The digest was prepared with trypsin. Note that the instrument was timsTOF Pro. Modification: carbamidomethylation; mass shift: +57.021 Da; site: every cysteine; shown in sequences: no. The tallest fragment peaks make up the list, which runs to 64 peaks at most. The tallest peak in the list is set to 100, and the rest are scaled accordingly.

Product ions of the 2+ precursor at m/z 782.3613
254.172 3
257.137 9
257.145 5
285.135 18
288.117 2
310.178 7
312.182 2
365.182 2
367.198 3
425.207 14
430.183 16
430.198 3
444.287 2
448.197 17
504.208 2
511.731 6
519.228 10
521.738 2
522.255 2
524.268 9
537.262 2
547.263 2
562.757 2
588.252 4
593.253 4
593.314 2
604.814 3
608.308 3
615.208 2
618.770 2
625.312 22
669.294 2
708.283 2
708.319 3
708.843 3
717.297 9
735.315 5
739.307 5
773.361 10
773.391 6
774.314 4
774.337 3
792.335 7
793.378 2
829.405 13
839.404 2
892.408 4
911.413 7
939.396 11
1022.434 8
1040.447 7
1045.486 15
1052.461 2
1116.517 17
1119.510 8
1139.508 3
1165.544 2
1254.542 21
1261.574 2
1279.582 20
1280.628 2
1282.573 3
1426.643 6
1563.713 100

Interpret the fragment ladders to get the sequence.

The neutral mass is 1562.708 Da for the 2+ precursor at m/z 782.3613.

We read the y series from the C-terminus, starting from water plus a proton (19.018):
y2 310.178: +291.160 = tentatively K + Y, order unknown
y3 425.207: +115.029 = D
y4 524.268: +99.061 = V
y5 625.312: +101.044 = T
y7 829.405: +204.093 = tentatively F + G, order unknown
y9 1045.486: +216.081 = tentatively D + T, or E + S, order unknown
y10 1116.517: +71.031 = A
y11 1279.582: +163.065 = Y
y12 1426.643: +147.061 = F
Gap between the last y ion and the whole peptide (MH+): 137.07 = H

b ions in order from the N-terminus, measured from a proton (1.007):
b2 285.135: +284.128 = tentatively F + H, order unknown
b3 448.197: +163.062 = Y
b4 519.228: +71.031 = A
b6 735.315: +216.087 = tentatively D + T, or E + S, order unknown
b7 792.335: +57.020 = G
b8 939.396: +147.061 = F
b9 1040.447: +101.051 = T
b10 1139.508: +99.061 = V
b11 1254.542: +115.034 = D
How far from the last b ion to MH+ minus water? 291.16 = tentatively K + Y, order unknown

Together the steps give HFYA{216.087}GFTVD{291.160}, with each open stretch written as its mass.

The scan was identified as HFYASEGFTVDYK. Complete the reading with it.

216.087 Da is SE, whose residues add up to 216.075.
291.160 Da is YK, whose residues add up to 291.158.
Peptide mass: 1562.704 Da (calculated).

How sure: high, 99%
Identified fragments:
y2: 310.178
y3: 425.207
y4: 524.268
y5: 625.312
y7: 829.405
y9: 1045.486
y10: 1116.517
y11: 1279.582
y12: 1426.643
b2: 285.135
b3: 448.197
b4: 519.228
b6: 735.315
b7: 792.335
b8: 939.396
b9: 1040.447
b10: 1139.508
b11: 1254.542
y11-18: 1261.574
b3-18: 430.183
b5-18: 588.252
b6-18: 717.297
b7-18: 774.314
b9-18: 1022.434
b9-18^2: 511.731
b11-18^2: 618.770
a2: 257.137
p-18^2: 773.361
p: 1563.713
int. ASE: 288.117